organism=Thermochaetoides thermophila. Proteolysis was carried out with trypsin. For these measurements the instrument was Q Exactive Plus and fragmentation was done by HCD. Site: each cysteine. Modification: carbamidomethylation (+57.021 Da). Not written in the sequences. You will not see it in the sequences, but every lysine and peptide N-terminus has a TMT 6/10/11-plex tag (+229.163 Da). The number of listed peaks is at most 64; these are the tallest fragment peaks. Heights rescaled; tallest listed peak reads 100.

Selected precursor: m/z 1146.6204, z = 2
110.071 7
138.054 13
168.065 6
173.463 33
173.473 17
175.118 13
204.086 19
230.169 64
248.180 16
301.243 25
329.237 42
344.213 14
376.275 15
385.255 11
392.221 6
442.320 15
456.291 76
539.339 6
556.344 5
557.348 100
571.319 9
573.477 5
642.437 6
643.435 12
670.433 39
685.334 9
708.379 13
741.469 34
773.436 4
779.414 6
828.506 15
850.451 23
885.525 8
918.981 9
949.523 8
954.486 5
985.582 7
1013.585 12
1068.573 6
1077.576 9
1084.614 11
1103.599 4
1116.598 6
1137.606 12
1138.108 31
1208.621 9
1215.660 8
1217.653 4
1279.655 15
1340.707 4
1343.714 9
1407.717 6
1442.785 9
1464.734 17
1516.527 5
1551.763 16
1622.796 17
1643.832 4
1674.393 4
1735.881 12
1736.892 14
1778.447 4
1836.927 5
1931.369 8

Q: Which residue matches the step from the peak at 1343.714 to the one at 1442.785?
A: The spacing comes out at 99.071. That corresponds to valine (V), residue mass 99.068.

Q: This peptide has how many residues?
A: 20 residues.

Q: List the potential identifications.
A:
- VLDLASGQAMQVAAHDAPIR	confident

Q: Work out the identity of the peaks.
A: imm. H at 110.071; y1 at 175.118; cleaved tag at 230.169; a1 at 301.243; b1 at 329.237; y3 at 385.255; b2 at 442.320; y4 at 456.291; b3-H2O at 539.339; b3 at 557.348; y5 at 571.319; a4 at 642.437; b4 at 670.433; y6 at 708.379; b5 at 741.469; y7 at 779.414; b6 at 828.506; y8 at 850.451; b7 at 885.525; b16++ at 918.981; y9 at 949.523; b17++ at 954.486; a8 at 985.582; b8 at 1013.585; y10 at 1077.576; b9 at 1084.614; parent-H2O++ at 1137.606; parent-NH3++ at 1138.108; y11 at 1208.621; b10 at 1215.660; y12 at 1279.655; b11 at 1343.714; y13 at 1407.717; b12 at 1442.785; y14 at 1464.734; y15 at 1551.763; y16 at 1622.796; y17 at 1735.881; y17 M+1 at 1736.892; b16 at 1836.927